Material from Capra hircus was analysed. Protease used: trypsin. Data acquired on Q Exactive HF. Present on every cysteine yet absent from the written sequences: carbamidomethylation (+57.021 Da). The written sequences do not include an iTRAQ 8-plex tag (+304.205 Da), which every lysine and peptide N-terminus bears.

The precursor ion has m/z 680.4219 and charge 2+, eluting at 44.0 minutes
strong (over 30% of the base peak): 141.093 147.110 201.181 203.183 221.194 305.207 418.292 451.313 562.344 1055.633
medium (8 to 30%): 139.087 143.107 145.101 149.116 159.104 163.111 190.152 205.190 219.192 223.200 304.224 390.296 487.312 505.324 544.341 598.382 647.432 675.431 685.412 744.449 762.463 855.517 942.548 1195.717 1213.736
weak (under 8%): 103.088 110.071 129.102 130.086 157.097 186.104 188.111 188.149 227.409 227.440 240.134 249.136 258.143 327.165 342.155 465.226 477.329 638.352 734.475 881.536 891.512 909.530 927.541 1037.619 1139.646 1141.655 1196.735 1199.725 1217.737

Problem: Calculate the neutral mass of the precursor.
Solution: The calculation (m/z − 1.00728) × 2 returns 1358.829 Da.

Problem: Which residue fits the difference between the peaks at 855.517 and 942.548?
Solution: Spacing 87.031 -> serine (S), residue mass 87.032.

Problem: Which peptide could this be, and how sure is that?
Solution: LSGLSFK, near certain, 99%

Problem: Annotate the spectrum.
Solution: 418.29 (b1), 305.21 (whole tag), 562.34 (b3), 451.31 (y1), 675.43 (b4), 942.55 (y6), 685.41 (y3), 762.46 (b5), 744.45 (b5-H2O), 598.38 (y2), 647.43 (a4), 390.30 (a1), 505.32 (b2), 487.31 (b2-H2O), 544.34 (b3-H2O), 855.52 (y5), 477.33 (a2), 258.14 (internal-SGL), 891.51 (b6-H2O), 881.54 (a6), 909.53 (b6), 240.13 (internal-SGL-H2O)

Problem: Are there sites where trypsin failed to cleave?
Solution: Zero.

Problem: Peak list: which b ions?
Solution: b1, b2, b3, b4, b5 and b6.